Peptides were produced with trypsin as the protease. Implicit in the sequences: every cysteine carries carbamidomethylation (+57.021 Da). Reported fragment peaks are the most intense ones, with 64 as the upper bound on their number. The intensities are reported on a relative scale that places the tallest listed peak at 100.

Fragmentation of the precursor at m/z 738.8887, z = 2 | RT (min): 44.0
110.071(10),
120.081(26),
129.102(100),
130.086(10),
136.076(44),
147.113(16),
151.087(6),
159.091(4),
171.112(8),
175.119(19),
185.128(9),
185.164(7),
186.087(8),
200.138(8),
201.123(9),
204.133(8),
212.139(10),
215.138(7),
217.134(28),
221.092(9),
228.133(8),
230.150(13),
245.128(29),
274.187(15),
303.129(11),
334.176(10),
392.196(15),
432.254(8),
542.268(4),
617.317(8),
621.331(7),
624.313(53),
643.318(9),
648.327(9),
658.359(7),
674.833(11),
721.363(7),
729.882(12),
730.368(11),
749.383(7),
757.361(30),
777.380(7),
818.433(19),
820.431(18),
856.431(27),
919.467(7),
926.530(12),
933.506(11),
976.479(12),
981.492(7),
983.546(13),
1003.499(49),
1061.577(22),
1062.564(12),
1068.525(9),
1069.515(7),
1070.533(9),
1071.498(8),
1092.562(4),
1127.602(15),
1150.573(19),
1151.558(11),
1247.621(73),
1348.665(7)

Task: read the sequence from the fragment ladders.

Charge 2+ and m/z 738.8887 put the neutral mass of the precursor at 1475.763 Da.

y ions in order from the C-terminus, measured from water plus a proton (19.018):
y1 175.119: +156.101 = R
y 542.268: +367.149 = an open gap
y 643.318: +101.050 = T
y 757.361: +114.043 = N
y 856.431: +99.070 = V
y 1003.499: +147.068 = F
y 1150.573: +147.074 = F
y 1247.621: +97.048 = P
y 1348.665: +101.044 = T
What remains between the final y ion and the whole peptide (MH+)? 128.11 = K

b series, read from the N-terminus, beginning at a proton (1.007):
b2 230.150: +229.143 = possibly K + T
b 621.331: +391.181 = an open gap

From these steps alone: KTPFFVNT(367.149 Da)R.

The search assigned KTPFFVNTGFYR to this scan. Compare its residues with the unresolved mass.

GFY accounts for the 367.149 gap (calc. 367.153).
The peptide's calculated mass is 1475.756 Da.

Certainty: almost certain, 99%
Identified fragments:
175.119	y1
542.268	y4
643.318	y5
757.361	y6
856.431	y7
1003.499	y8
1150.573	y9
1247.621	y10
624.313	y10^2
1348.665	y11
674.833	y11^2
230.150	b2
621.331	b5
212.139	b2-H2O
729.882	parent-H2O^2
730.368	parent-NH3^2
217.134	internal-PF-CO
245.128	internal-PF
392.196	internal-PFF
120.081	imm. F
136.076	imm. Y